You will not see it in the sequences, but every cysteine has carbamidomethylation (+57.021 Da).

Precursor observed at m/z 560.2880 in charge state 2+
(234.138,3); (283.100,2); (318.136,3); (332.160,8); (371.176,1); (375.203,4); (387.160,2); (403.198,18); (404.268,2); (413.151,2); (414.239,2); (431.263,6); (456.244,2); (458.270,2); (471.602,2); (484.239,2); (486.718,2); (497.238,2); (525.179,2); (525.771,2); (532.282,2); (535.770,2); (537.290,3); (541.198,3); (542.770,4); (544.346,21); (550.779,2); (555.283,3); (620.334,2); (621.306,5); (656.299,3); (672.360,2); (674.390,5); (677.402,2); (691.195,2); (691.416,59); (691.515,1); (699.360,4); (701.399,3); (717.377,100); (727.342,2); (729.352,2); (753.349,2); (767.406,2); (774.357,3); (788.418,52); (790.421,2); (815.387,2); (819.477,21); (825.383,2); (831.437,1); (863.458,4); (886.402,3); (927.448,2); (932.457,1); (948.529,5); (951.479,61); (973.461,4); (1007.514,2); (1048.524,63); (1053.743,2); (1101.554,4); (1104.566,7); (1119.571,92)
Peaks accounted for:
- y7, 717.377
- y8 +A, 788.418
- y9 +Y, 951.479
- y10 +P, 1048.524
- b3 +APY, 332.160
- b4 +A, 403.198
- b10, 973.461
- y7-H2O, 699.360
- a4, 375.203
- parent, 1119.571
- int PTDGI, 484.239
Leading candidate: APYAPTDGISK (confidence 0.99)
Formula: C50H78N12O17
Mass error: +0.6 ppm
Backbone bonds with an ion: 5 of 10
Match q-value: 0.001
Measured neutral mass: 1118.561 Da
Stretches of unproven order: P5-S10

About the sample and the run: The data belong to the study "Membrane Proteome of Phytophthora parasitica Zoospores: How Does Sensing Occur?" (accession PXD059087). Species of origin: Phytophthora nicotianae. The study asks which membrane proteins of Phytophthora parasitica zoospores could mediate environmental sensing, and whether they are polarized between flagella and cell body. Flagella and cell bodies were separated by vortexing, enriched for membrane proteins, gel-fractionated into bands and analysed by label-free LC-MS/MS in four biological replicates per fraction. Sample conditions: material: zoospore cell body membrane fraction; time: zoospore stage; medium: V8 liquid medium, then 2% water agar for 7 days, zoospores released in water; extract: membrane-enriched (Mem-PER), SDS-PAGE gel band in-gel tryptic digest. Digestion: trypsin. These spectra were measured on timsTOF Pro.